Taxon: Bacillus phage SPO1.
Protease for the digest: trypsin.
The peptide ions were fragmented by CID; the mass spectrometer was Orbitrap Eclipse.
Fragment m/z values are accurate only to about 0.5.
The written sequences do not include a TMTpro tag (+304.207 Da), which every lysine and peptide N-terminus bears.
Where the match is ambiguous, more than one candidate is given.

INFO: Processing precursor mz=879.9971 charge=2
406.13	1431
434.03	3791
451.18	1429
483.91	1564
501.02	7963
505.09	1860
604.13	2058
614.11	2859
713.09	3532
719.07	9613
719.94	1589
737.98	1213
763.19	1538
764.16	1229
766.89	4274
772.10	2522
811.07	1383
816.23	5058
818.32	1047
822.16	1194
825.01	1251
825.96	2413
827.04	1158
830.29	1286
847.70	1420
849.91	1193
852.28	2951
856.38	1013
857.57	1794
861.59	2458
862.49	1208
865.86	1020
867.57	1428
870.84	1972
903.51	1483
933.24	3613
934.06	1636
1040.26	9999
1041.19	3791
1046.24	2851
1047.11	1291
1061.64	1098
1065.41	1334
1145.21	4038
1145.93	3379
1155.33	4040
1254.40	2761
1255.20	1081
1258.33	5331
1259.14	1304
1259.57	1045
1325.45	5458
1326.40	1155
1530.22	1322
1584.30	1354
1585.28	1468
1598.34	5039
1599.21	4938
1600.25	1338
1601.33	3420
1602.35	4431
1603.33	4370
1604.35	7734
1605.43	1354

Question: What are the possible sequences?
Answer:
* EAVDTLIVIPNDR - confident

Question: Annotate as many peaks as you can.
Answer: a1 406.13, b1 434.03, y4-NH3 483.91, y4 501.02, b2 505.09, b3 604.13, y5 614.11, y6 713.09, b4 719.07, b4 isotope 719.94, precursor-H2O++ 870.84, b6 933.24, b6 isotope 934.06, y9 1040.26, y9 isotope 1041.19, b7 1046.24, b7 isotope 1047.11, b8 1145.21, y10 1155.33, y11 1254.40, y11 isotope 1255.20, b9 1258.33, b9 isotope 1259.14, y12 1325.45, y12 isotope 1326.40

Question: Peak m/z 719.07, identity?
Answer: What appears at m/z 719.07 is b4, namely the first 4 residues (EAVD), charge 1+.

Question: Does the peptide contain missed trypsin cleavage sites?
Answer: No site was missed.